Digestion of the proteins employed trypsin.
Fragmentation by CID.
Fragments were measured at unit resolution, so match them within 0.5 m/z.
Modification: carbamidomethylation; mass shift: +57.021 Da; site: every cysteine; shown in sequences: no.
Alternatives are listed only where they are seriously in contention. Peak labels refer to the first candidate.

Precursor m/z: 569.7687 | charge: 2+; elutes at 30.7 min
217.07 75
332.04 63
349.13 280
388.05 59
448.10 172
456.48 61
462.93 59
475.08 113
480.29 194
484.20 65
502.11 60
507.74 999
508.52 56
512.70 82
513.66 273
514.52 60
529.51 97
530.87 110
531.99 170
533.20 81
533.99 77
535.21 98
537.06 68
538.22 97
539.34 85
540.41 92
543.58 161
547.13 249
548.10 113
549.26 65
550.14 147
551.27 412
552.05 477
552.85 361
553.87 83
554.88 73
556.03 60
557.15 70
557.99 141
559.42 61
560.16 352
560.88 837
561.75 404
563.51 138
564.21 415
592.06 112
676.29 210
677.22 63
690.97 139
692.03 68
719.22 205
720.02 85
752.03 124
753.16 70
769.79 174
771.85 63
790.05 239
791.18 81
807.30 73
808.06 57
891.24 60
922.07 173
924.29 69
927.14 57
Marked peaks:
y3 +TTK 349.13
y4 +V 448.10
y5 +V 547.13
y6 +E 676.29
y7 +M 807.30
y8 +D 922.07
b2 +DT 217.07
b4 +DM 462.93
b5 +E 592.06
b6 +V 690.97
b7 +V 790.05
b8 +T 891.24
parent-H2O^2 560.88
y5 13C 548.10
y6 13C 677.22
b6 13C 692.03
b7 13C 791.18
ID: DTDMEVVTTK
Probability: 0.99
Elemental formula: C46H79N11O20S | Error: +0.4 ppm | Bond coverage: 7 of 9 | Neutral mass: 1137.523 Da | Order not shown by the fragments: D1-T2, T9-K10